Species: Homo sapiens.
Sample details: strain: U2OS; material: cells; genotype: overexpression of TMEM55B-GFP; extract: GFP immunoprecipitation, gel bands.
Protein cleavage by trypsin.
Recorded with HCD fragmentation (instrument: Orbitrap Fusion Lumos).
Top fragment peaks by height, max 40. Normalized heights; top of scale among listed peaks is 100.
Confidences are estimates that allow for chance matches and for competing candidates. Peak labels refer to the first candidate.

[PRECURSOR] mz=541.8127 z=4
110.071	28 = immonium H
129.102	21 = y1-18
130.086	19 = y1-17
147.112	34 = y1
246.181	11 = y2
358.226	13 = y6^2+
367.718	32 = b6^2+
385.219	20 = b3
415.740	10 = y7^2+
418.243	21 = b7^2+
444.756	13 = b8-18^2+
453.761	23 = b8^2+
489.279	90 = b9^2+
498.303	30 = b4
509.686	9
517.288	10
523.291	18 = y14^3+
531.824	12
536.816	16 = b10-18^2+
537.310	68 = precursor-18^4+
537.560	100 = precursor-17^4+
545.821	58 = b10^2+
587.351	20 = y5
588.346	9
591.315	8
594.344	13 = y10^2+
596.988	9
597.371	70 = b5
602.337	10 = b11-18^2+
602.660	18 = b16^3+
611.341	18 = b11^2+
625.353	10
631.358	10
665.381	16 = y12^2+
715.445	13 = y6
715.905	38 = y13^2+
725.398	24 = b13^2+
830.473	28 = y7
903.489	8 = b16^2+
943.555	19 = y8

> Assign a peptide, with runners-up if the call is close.
RLDLVHTAALMLDKNNLVK, 0.99